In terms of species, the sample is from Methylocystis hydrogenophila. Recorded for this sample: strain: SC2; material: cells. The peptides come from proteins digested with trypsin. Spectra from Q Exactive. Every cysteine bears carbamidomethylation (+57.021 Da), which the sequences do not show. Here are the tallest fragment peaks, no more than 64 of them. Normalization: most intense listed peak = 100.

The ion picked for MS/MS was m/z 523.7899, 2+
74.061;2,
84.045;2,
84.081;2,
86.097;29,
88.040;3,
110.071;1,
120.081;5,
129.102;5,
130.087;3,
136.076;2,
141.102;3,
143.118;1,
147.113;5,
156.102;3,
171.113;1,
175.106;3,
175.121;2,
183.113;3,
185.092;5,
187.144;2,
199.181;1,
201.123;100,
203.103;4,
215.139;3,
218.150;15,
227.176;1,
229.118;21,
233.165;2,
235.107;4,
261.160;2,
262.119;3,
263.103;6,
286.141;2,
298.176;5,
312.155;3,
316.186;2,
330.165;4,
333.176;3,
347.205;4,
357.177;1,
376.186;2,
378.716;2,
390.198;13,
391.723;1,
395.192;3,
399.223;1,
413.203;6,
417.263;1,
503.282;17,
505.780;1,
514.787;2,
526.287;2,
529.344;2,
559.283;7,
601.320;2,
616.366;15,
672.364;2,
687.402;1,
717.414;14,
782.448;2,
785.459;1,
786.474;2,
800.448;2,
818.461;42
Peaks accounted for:
y1: 147.113
y2: 218.150
y3: 333.176
y4: 390.198
y5: 503.282
y6: 616.366
y7: 717.414
y8: 818.461
b2: 229.118
b3: 330.165
y1-H2O: 129.102
y1-NH3: 130.087
y8-H2O: 800.448
b3-H2O: 312.155
b4-H2O: 413.203
b5-H2O: 526.287
a1: 88.040
a2: 201.123
precursor-H2O^2: 514.787
int. LG-CO: 143.118
int. LG: 171.113
int. TT-CO: 175.106
int. TT-H2O: 185.092
int. IT-CO: 187.144
int. LL-CO: 199.181
int. TT: 203.103
int. IT: 215.139
int. LL: 227.176
int. LGD: 286.141
int. ITT-H2O: 298.176
int. ITT: 316.186
int. LGDA: 357.177
int. LLGD: 399.223
immonium T: 74.061
immonium K-NH3: 84.081
immonium L/I: 86.097
Assignment: DITTLLGDAK (confidence 99%)
PTMs: none | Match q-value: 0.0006 | Protein: Adenine phosphoribosyltransferase (apt, A0A3G8M7W8) | Position in protein: 22-31 | Neutral mass: 1045.565 Da | Stretches of unproven order: D1-I2